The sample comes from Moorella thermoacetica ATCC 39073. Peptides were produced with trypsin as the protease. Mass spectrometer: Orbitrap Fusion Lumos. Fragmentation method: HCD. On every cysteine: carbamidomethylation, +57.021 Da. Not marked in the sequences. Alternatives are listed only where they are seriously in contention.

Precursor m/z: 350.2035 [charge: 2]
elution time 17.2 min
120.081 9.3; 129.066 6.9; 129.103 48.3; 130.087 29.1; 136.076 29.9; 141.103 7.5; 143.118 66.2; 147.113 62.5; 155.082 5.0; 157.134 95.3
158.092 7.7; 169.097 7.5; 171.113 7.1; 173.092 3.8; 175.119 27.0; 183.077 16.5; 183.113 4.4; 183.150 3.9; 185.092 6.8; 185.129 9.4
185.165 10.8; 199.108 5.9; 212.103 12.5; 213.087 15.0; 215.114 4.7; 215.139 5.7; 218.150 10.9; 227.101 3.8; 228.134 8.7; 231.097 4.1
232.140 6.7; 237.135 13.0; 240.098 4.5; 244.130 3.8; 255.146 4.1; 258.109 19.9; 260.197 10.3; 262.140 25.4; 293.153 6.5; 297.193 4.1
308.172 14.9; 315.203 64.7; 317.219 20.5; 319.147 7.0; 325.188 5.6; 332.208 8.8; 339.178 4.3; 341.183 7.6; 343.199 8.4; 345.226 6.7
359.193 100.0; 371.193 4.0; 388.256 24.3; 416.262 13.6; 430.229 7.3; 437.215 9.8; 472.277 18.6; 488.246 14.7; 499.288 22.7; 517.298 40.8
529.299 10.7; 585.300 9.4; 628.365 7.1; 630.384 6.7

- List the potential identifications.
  {"AGVIPDK": "90%"}

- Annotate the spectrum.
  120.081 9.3 n/a; 129.066 6.9 b2; 129.103 48.3 y1-18; 130.087 29.1 y1-17; 136.076 29.9 n/a; 141.103 7.5 n/a; 143.118 66.2 n/a; 147.113 62.5 y1; 155.082 5.0 n/a; 157.134 95.3 n/a
158.092 7.7 n/a; 169.097 7.5 n/a; 171.113 7.1 n/a; 173.092 3.8 n/a; 175.119 27.0 n/a; 183.077 16.5 n/a; 183.113 4.4 n/a; 183.150 3.9 n/a; 185.092 6.8 n/a; 185.129 9.4 n/a
185.165 10.8 n/a; 199.108 5.9 n/a; 212.103 12.5 n/a; 213.087 15.0 n/a; 215.114 4.7 n/a; 215.139 5.7 n/a; 218.150 10.9 n/a; 227.101 3.8 n/a; 228.134 8.7 b3; 231.097 4.1 n/a
232.140 6.7 n/a; 237.135 13.0 n/a; 240.098 4.5 n/a; 244.130 3.8 y2-18; 255.146 4.1 n/a; 258.109 19.9 n/a; 260.197 10.3 n/a; 262.140 25.4 y2; 293.153 6.5 n/a; 297.193 4.1 n/a
308.172 14.9 n/a; 315.203 64.7 n/a; 317.219 20.5 n/a; 319.147 7.0 n/a; 325.188 5.6 n/a; 332.208 8.8 n/a; 339.178 4.3 n/a; 341.183 7.6 y3-18; 343.199 8.4 n/a; 345.226 6.7 n/a
359.193 100.0 y3; 371.193 4.0 n/a; 388.256 24.3 n/a; 416.262 13.6 n/a; 430.229 7.3 n/a; 437.215 9.8 n/a; 472.277 18.6 y4; 488.246 14.7 n/a; 499.288 22.7 n/a; 517.298 40.8 n/a
529.299 10.7 n/a; 585.300 9.4 n/a; 628.365 7.1 y6; 630.384 6.7 n/a